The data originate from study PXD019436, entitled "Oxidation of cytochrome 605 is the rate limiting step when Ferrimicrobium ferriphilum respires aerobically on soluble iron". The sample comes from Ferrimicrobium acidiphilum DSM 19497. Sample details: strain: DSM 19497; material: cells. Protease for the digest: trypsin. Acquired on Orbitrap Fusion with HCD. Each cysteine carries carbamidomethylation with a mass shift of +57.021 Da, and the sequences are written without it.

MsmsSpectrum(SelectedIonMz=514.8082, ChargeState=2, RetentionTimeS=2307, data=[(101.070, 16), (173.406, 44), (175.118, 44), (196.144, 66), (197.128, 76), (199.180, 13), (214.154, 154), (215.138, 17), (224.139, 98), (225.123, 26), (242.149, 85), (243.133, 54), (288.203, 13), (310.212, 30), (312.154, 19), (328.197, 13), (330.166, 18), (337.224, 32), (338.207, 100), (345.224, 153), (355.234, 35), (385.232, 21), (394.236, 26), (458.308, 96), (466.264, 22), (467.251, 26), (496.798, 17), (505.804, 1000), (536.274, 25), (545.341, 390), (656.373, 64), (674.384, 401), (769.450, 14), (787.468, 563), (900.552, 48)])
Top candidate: QLLESLGLR (confidence 0.99)
Modifications: none; Molecular formula: C45H81N13O14; Monoisotopic mass: 1027.6026 Da; Share of listed intensity explained: 93%; Backbone bonds with an ion: 8 of 8; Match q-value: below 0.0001; Measured neutral mass: 1027.602 Da
What each peak is: y1 at 175.118, y2 at 288.203, y3 at 345.224, y4 at 458.308, y5 at 545.341, y6 at 674.384, y7 at 787.468, y7++ at 394.236, y8 at 900.552, b2 at 242.149, b3 at 355.234, y3-NH3 at 328.197, y6-H2O at 656.373, y7-H2O at 769.450, y7-H2O++ at 385.232, b2-H2O at 224.139, b2-NH3 at 225.123, b3-H2O at 337.224, b3-NH3 at 338.207, b4-H2O at 466.264, b4-NH3 at 467.251, a1 at 101.070, a2 at 214.154, parent-H2O++ at 505.804, int LE-CO at 215.138, int LE at 243.133, int LES-H2O at 312.154, int LES at 330.166